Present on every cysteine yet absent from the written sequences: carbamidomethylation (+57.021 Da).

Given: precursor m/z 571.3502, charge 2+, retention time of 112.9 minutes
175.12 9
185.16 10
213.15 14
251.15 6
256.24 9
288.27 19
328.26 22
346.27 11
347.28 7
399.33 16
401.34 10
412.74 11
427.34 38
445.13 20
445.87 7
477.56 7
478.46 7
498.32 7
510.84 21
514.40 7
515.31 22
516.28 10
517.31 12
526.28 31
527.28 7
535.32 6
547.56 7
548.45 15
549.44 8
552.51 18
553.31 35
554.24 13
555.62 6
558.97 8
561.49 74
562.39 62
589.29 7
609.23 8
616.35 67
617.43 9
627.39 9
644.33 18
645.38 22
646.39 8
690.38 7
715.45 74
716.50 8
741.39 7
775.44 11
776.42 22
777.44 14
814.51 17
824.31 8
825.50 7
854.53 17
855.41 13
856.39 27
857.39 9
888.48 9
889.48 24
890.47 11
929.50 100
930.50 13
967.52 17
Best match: IVDVVTNLLR, confident, 99%
Modifications: none; Chemical formula: C51H92N14O15; Precursor error: -0.7 ppm; Explained intensity: 46%; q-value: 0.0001; From protein: dynamin GTPase (CGI_10003697, K1QY12); Position in protein: 462-471; Species: Magallana gigas; Neutral mass: 1140.686 Da
Peak annotations: 929.50 y8; 715.45 y6; 616.35 y5; 427.34 b4; 526.28 b5; 515.31 y4; 328.26 b3; 288.27 y2; 967.52 b9; 854.53 b8; 814.51 y7; 213.15 b2; 930.50 y8 isotope; 401.34 y3; 516.28 y4 isotope; 185.16 a2; 627.39 b6; 175.12 y1; 617.43 y5 isotope; 716.50 y6 isotope; 527.28 b5 isotope; 741.39 b7

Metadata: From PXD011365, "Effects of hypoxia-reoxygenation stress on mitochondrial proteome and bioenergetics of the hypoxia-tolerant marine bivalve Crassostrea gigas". Species of origin: Magallana gigas. Experimental condition: material: gill mitochondria; extract: phosphoprotein-enriched mitochondrial proteins. The digestion used trypsin. Fragmented by CID. Expect fragment mass errors of up to 0.5 m/z.